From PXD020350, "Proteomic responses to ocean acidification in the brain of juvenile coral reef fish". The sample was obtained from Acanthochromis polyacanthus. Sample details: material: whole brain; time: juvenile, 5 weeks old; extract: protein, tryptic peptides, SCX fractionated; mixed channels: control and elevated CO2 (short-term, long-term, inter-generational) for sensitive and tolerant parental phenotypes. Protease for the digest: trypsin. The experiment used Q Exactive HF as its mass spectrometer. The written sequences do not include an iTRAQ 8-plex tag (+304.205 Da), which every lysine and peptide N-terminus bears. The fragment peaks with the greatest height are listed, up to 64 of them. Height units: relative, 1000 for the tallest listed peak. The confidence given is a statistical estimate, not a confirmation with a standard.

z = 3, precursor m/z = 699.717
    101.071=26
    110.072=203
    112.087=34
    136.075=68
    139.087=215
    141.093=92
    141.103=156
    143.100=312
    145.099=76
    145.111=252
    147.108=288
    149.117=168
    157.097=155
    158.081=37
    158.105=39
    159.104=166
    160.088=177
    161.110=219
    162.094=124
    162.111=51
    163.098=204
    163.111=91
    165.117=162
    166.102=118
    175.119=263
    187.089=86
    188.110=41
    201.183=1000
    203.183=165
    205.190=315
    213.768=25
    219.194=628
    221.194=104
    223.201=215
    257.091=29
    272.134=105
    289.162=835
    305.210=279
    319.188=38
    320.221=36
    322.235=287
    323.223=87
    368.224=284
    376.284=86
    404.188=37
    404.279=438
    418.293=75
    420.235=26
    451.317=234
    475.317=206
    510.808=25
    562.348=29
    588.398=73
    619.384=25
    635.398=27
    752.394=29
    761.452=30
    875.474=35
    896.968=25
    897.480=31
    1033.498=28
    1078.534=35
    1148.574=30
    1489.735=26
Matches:
1. VALGDDSDAIKDNR (near certain)
Molecular formula: C74[13C]14H149N25[15N]2O31 | Calculated mass: 2096.1323 Da | Share of listed intensity explained: 25% | Bonds covered: 9 of 13 | Protein's organism: Acanthochromis polyacanthus | Order not fixed by the main ion series: G4-D6, S7-D8, I10-K11
Peak annotations:
y2 289.162
b1 404.279
cleaved tag 305.210
y1 175.119
b2 475.317
y2-17 272.134
a1 376.284
b3 588.398
y3 404.188
b6 875.474
R-17 immonium 112.087
b9 1148.574
y6^2 510.808